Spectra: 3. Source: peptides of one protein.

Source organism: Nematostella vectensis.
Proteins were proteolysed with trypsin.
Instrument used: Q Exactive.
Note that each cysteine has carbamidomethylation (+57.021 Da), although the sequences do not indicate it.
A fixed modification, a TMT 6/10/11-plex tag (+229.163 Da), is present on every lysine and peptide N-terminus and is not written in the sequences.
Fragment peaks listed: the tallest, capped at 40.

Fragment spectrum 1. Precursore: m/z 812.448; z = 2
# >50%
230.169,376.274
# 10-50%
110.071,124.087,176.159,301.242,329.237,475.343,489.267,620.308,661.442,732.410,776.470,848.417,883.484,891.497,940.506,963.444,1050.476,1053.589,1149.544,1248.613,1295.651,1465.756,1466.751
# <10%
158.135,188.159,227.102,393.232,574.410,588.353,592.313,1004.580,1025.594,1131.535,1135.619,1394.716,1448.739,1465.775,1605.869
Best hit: VCMLDDSVVK
Match confidence: 99%
Ions assigned:
tag ion 230.17
y1 376.27
b1 329.24
y4 661.44
b6 963.44
a1 301.24
b5 848.42
y2 475.34
b2 489.27
y5 776.47
b3 620.31
b7 1050.48
b8 1149.54
y9 1295.65
y6 891.50
b9 1248.61
y7 1004.58
a3 592.31
y3 574.41
y8 1135.62
b8-H2O 1131.54

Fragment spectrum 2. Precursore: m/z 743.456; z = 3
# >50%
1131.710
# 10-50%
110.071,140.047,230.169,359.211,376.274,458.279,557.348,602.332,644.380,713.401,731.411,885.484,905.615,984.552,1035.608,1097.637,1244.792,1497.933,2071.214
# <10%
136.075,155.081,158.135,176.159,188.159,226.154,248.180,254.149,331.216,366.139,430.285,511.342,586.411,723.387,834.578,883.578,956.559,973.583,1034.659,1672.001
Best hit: EVVSSPGVLPEATKK
Match confidence: 99%
Ions assigned:
y6 1131.71
tag ion 230.17
b7 885.48
b5 731.41
y7 1244.79
b8 984.55
y10 1497.93
y4 905.62
y1 376.27
b3 557.35
b1 359.21
b2 458.28
b4 644.38
b5-H2O 713.40
b9 1097.64
y3 834.58
a8 956.56
int(PGV) 254.15
a1 331.22
int(PG) 155.08
y12 1672.00
a2 430.29
y5 1034.66

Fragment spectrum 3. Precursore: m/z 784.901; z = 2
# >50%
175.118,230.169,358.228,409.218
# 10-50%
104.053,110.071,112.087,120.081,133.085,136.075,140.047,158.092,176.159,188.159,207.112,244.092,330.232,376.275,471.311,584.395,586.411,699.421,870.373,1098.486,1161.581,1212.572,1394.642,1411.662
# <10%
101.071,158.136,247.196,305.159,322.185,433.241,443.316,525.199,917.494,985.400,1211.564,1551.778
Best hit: QIIDSMQDSFR
Match confidence: 99%
Ions assigned:
tag ion 230.17
y3 409.22
b1 358.23
y1 175.12
y7 870.37
b4 699.42
b2 471.31
a1 330.23
immonium F 120.08
b3 584.40
y1-NH3 158.09
immonium M 104.05
y9 1098.49
immonium R-NH3 112.09
int(QD) 244.09
a2 443.32
y8 985.40
immonium Q 101.07
y10 1211.56
b6 917.49
y2-NH3 305.16
y2 322.19

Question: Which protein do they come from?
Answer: FERM, RhoGEF and pleckstrin domain-containing protein 2 (NEMVEDRAFT_v1g216385, A7SRN5).

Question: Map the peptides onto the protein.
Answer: VCMLDDSVVK (27-36), QIIDSMQDSFR (332-342), EVVSSPGVLPEATKK (725-739).

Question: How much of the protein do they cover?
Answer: The peptides include 36 of the 1253 residues of the protein (3%).